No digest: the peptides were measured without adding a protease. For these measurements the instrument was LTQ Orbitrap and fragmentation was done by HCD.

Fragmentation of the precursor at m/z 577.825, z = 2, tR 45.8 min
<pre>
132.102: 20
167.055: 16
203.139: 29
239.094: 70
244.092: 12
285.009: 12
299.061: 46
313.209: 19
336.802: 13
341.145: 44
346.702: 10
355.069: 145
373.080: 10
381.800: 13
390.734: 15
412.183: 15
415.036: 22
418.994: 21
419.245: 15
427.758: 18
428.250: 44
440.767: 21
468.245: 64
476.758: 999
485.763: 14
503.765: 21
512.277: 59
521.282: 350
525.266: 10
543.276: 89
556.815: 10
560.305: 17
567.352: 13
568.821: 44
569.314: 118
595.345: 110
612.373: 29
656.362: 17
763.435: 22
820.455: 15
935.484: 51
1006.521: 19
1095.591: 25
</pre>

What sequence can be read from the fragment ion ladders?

Since the precursor at m/z 577.825 has charge 2+, its neutral mass is 1153.635 Da.

y ions read from the C-terminal end; the starting point is water plus a proton (19.018):
y1 132.102: +113.084 = L/I
y2 203.139: +71.037 = A
y? 543.276: +340.137 = a gap that this step does not resolve
y? 656.362: +113.086 = L/I
How far from the last y ion to MH+? 498.28 = a gap that this step does not resolve

Reading from the N-terminal end, the b series starts at a proton (1.007):
b2 313.209: +312.202 = maybe R + R
b4 612.373: +299.164 = a gap that may be L/I + W (this step gives no order)

Joining the ladders at b 313.209 and y 656.362: 186.08 = W

Combined: [312.202]WL[340.137]AL. These steps give only the mass of each gap. I and L are not distinguished.

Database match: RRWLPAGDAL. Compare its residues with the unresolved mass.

- RR: calculated 312.202, observed 312.202
- PAGD: calculated 340.138, observed 340.137
The whole peptide comes to 1153.636 Da, against 1153.635 measured.

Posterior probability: 99%
Interpreted peaks: y(1) = 132.102; y(2) = 203.139; int(AGD) = 244.092; b(2) = 313.209; int(PAGD) = 341.145; b(5)-NH3++ = 346.702; b(6)++ = 390.734; int(PAGDA) = 412.183; b(7)++ = 419.245; b(8)-NH3++ = 468.245; b(8)++ = 476.758; b(9)-NH3++ = 503.765; b(9)++ = 512.277; y(6)-H2O = 525.266; y(6) = 543.276; precursor-H2O++ = 568.821; precursor-NH3++ = 569.314; b(4)-NH3 = 595.345; b(4) = 612.373; y(7) = 656.362; b(6)-NH3 = 763.435; b(7)-NH3 = 820.455; b(8)-NH3 = 935.484; b(9)-NH3 = 1006.521